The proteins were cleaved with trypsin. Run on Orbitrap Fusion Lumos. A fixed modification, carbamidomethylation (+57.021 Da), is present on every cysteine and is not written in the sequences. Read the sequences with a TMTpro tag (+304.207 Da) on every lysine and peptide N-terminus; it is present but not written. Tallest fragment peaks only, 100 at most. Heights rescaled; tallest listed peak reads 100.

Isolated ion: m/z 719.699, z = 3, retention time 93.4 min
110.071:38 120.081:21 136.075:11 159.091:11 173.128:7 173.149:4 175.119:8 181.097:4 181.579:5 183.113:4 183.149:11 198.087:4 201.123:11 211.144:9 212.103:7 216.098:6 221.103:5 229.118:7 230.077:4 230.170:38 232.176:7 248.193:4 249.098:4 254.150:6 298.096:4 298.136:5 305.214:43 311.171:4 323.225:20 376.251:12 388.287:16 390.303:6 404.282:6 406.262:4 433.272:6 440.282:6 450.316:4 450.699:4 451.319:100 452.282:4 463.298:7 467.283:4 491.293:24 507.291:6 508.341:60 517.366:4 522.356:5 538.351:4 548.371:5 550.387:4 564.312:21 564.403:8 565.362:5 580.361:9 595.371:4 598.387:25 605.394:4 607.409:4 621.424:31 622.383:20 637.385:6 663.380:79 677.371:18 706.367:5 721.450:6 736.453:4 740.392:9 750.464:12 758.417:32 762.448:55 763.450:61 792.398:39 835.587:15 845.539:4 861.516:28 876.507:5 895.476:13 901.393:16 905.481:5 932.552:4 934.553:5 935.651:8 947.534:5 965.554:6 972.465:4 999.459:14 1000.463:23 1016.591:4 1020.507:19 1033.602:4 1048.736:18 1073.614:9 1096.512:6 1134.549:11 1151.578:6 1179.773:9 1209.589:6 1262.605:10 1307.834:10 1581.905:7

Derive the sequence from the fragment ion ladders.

Precursor record: m/z 719.699 | charge 3+ | neutral mass 2156.075 Da.

y series, read from the C-terminus, starting from water plus a proton (19.018):
y1 451.319: +432.301 = K(+304.21)
y2 598.387: +147.068 = F
y3 758.417: +160.030 = C(+57.02)
y4 895.476: +137.059 = H
Last y ion to whole peptide (MH+): 1261.61 = a stretch of undetermined residues

b ladder, read from the N-terminal end, beginning with a proton (1.007):
b1 491.293: +490.286 = W with the terminal +304.21
b2 677.371: +186.078 = W
b3 792.398: +115.027 = D
b4 905.481: +113.083 = L/I
b5 1020.507: +115.026 = D
b6 1134.549: +114.042 = N
b7 1262.605: +128.056 = Q

Match: WWDLDNQHCFK, calculated mass 2156.076 Da. The steps do not tell L from I, so the letters chosen there are not shown by the ladders.

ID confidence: near certain, 99%
Labelled peaks: 451.32 [y1] | 598.39 [y2] | 758.42 [y3] | 895.48 [y4] | 491.29 [b1] | 677.37 [b2] | 792.40 [b3] | 905.48 [b4] | 1020.51 [b5] | 1134.55 [b6] | 1262.61 [b7] | 463.30 [a1] | 110.07 [imm. H] | 120.08 [imm. F] | 159.09 [imm. W] | 305.21 [whole tag]